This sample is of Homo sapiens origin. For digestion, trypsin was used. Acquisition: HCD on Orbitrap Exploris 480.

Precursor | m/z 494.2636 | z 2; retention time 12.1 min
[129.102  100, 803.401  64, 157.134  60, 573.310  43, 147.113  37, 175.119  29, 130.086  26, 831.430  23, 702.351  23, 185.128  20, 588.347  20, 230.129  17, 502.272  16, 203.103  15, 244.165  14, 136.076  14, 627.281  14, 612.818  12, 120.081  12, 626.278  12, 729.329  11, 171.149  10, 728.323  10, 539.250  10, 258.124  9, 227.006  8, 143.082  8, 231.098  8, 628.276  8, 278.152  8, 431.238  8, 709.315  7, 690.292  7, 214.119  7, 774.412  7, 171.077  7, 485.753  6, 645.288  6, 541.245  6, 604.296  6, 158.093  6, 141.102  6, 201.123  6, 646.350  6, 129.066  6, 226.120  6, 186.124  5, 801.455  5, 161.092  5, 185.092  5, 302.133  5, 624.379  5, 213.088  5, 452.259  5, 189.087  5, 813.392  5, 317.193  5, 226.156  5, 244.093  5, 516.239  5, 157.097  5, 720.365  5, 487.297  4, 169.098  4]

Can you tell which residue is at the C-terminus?
R = arginine.

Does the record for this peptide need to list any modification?
Modifications to report: none.

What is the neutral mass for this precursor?
Mass (neutral) 986.513 Da, computed as (m/z − 1.00728) × 2.

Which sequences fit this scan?
AITEAANAAR (99%)

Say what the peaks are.
157.134: a2
158.093: y1-NH3
175.119: y1
185.128: b2
302.133: internal TEA
317.193: y3
431.238: y4
485.753: p-NH3²⁺
502.272: y5
573.310: y6
702.351: y7
803.401: y8

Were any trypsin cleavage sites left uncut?
Missed cleavages: none.

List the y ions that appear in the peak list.
y1, y3, y4, y5, y6, y7 and y8.

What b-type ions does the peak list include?
b2.

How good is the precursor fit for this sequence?
The calculated m/z equals 494.2645; accordingly, the error equals -1.9 ppm.